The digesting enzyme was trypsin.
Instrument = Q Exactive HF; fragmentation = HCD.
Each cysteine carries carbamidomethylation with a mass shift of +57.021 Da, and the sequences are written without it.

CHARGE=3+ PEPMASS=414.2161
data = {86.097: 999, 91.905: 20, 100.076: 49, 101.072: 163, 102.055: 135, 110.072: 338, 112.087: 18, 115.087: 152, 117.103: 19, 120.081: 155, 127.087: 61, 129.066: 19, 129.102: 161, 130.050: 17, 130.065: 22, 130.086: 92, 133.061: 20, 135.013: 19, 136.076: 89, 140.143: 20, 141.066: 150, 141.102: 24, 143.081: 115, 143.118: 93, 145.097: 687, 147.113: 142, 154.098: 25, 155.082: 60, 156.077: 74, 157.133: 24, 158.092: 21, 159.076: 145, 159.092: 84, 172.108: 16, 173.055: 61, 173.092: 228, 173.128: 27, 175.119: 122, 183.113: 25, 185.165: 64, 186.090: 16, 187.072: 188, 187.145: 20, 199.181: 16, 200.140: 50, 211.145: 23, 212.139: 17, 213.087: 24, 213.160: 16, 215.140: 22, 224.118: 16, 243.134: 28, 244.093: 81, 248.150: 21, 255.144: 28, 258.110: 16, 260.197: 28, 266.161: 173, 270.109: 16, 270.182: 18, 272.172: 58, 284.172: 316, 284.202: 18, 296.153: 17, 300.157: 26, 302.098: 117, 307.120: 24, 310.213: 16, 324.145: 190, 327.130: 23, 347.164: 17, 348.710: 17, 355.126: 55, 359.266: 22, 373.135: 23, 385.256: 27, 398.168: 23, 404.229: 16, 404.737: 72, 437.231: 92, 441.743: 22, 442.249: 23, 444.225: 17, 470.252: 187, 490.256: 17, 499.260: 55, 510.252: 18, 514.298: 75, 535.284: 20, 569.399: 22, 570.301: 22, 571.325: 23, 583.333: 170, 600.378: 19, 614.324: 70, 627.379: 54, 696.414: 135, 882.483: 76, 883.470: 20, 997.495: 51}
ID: TAADGEILWHK (confidence 99%)
PTMs: none
Molecular formula: C56H85N15O17
Monoisotopic mass: 1239.6248 Da
Error: +1.4 ppm
Peak labels: 147.113 -> y1; 284.172 -> y2; 470.252 -> y3; 583.333 -> y4; 696.414 -> y5; 348.710 -> y5^2; 882.483 -> y7; 441.743 -> y7^2; 997.495 -> y8; 499.260 -> y8^2; 570.301 -> y10^2; 173.092 -> b2; 129.102 -> y1-H2O; 130.086 -> y1-NH3; 266.161 -> y2-H2O; 404.229 -> y6-H2O^2; 490.256 -> y8-H2O^2; 155.082 -> b2-H2O; 398.168 -> b5-H2O; 145.097 -> a2; 115.087 -> int AA-CO; 143.081 -> int AA; 159.076 -> int AD-CO; 173.055 -> int DG; 187.072 -> int AD; 215.140 -> int EI-CO; 243.134 -> int EI; 244.093 -> int ADG; 258.110 -> int AAD; 296.153 -> int WH-CO; 300.157 -> int GEI; 302.098 -> int DGE; 324.145 -> int WH; 373.135 -> int ADGE; 437.231 -> int LWH; 86.097 -> imm. L/I; 102.055 -> imm. E; 110.072 -> imm. H; 159.092 -> imm. W; 442.249 -> y7^2+i